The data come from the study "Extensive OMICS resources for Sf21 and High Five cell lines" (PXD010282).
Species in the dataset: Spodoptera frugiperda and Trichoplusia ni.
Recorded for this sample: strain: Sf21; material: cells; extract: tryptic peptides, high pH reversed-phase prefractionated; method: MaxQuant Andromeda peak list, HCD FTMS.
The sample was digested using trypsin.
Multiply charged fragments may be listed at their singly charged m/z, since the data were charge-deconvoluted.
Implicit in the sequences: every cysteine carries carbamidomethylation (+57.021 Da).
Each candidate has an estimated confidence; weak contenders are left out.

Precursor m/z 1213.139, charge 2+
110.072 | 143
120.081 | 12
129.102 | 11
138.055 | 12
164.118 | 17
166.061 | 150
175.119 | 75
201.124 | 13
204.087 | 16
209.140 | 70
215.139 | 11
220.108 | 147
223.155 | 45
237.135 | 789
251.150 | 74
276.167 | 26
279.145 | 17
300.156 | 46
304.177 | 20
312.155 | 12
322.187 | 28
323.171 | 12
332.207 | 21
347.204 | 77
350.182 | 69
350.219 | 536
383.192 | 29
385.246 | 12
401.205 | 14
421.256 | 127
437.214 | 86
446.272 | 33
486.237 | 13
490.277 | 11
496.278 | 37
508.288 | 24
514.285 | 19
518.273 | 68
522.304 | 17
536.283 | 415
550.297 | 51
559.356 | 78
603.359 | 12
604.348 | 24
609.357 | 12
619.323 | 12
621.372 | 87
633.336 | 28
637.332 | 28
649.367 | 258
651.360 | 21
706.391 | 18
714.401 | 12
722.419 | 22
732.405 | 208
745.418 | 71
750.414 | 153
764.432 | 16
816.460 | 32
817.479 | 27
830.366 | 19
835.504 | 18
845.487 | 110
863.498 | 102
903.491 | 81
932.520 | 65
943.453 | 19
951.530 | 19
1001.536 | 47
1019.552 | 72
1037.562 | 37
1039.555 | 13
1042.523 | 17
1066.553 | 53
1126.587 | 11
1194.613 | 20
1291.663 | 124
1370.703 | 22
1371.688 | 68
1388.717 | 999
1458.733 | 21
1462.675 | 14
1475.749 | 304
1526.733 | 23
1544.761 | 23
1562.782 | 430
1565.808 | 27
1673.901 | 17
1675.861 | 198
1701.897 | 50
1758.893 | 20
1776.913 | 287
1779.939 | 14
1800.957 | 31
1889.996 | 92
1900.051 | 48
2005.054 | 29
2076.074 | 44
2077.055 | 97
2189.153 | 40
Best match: VHIADITLSSPPQYSAGELVATR - 0.99
Modifications: none | Elemental formula: C107H173N29O35 | Share of listed intensity explained: 84% | Bonds covered: 20 of 22 | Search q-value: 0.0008
Peak annotations: imm H (110.072), y1 (175.119), LS internal (201.124), a2 (209.140), IT internal (215.139), HI-28 internal (223.155), b2 (237.135), HI internal (251.150), y2 (276.167), IAD internal (300.156), HIA internal (322.187), PPQ internal (323.171), b3-18 (332.207), y3 (347.204), b3 (350.219), LVAT internal (385.246), ADIT internal (401.205), b4 (421.256), HIAD internal (437.214), y4 (446.272), PPQY internal (486.237), a5 (508.288), b5-18 (518.273), b5 (536.283), y5 (559.356), a6 (621.372), y12-18(2+) (637.332), b6 (649.367), a7 (722.419), b7-18 (732.405), y7 (745.418), b7 (750.414), y8 (816.460), a8 (835.504), b8-18 (845.487), b8 (863.498), y9 (903.491), b9-18 (932.520), b10-18 (1019.552), b10 (1037.562), y10 (1066.553), y11 (1194.613), y12 (1291.663), y13-18 (1370.703), y13-17 (1371.688), y13 (1388.717), y14-17 (1458.733), y14 (1475.749), y15-18 (1544.761), y15 (1562.782), y16 (1675.861), y17-18 (1758.893), y17 (1776.913), y18 (1889.996), y20 (2076.074), y21 (2189.153)